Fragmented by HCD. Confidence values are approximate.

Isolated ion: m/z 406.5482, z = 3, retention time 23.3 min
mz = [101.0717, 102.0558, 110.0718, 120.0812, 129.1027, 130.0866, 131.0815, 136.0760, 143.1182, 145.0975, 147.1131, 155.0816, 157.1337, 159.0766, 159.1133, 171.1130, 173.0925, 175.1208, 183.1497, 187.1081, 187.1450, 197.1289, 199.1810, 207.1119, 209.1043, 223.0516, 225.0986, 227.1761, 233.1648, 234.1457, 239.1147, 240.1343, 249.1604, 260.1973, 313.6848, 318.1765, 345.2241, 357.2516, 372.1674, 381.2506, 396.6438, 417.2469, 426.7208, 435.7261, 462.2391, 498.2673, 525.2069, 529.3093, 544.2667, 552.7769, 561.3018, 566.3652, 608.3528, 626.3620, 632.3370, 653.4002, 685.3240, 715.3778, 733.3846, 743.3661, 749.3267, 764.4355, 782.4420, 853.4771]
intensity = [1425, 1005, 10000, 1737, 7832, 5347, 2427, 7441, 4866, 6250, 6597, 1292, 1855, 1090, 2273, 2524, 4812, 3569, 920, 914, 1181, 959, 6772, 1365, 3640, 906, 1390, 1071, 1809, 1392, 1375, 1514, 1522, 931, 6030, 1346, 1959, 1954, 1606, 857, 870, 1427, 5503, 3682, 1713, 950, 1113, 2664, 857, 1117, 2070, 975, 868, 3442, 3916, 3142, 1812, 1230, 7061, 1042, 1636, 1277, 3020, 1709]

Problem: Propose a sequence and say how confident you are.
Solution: IYAHTASEGLR
Confidence: 0.99

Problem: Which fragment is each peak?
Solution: immonium H 110.0718, immonium Y 136.0760, y7 733.3846, y8-H2O^2 426.7208, y6 632.3370, y8^2 435.7261, y1 175.1208, y5 561.3018, y3 345.2241, y9-H2O^2 462.2391, internal YAH 372.1674, a2 249.1604, y7-H2O 715.3778, y10^2 552.7769, immonium E 102.0558

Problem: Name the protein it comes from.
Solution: Collagen alpha-1(XIV) chain (COL14A1, Q05707), residues 425 to 435.

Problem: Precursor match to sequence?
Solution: The expected m/z is 406.5473, making the error +2.2 ppm.

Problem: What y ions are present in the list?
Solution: y1, y3, y5, y6, y7, y8 and y10.